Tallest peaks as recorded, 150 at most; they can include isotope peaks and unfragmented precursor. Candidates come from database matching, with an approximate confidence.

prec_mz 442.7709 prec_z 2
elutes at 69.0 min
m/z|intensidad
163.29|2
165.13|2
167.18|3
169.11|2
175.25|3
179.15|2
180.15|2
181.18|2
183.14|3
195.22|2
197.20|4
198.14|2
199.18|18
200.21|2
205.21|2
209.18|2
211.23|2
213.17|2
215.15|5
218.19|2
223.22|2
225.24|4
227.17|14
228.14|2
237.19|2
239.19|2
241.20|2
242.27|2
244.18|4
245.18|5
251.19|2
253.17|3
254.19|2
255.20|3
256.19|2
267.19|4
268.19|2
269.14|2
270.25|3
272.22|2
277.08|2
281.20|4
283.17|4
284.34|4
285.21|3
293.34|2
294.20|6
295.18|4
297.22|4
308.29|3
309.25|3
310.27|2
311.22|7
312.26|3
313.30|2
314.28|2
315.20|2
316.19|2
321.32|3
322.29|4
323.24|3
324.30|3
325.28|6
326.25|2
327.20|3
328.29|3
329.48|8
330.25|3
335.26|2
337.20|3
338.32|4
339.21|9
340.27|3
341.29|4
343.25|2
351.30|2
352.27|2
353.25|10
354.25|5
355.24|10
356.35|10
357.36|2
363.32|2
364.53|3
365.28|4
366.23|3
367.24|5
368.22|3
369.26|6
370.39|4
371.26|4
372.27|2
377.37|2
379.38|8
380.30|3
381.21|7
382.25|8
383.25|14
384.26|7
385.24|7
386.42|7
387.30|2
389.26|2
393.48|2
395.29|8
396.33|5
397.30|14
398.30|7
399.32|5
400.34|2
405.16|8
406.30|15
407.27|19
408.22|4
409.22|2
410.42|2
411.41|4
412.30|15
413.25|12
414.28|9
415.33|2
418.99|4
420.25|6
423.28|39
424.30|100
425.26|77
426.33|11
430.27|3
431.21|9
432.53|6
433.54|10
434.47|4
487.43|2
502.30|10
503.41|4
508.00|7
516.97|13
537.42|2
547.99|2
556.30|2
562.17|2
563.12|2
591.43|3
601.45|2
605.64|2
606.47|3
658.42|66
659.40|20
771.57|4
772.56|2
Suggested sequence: LLGVAHFK
Assignment confidence: 99%
Theoretical neutral mass: 883.5280 Da; Explained intensity: 19%; Protein: Pigment epithelium-derived factor (SERPINF1, P36955); Location: 207-214; Observed mass: 883.527 Da
Ion assignments: 199.18 (a2), 209.18 (b2-H2O), 227.17 (b2), 294.20 (y2), 355.24 (a4), 365.28 (b4-H2O), 383.25 (b4), 431.21 (y3), 502.30 (y4), 503.41 (y4 M+1), 591.43 (b6), 658.42 (y6), 659.40 (y6 M+1)

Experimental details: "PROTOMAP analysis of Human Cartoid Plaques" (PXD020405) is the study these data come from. Species: Homo sapiens. 100 µg protein extract separated on 10% SDS-PAGE; each lane cut into 22 bands, in-gel trypsin digestion; label-free LC-MS/MS on LTQ or LTQ Orbitrap Velos. Experimental condition: material: carotid atherosclerotic plaque tissue; clinical group: carotid atherosclerosis; method: SDS-PAGE in-gel tryptic digest, label-free LC-MS/MS; fraction: gel band 11. Digest: trypsin. These are CID spectra. Fragment masses are of low resolution, good to about 0.5 m/z.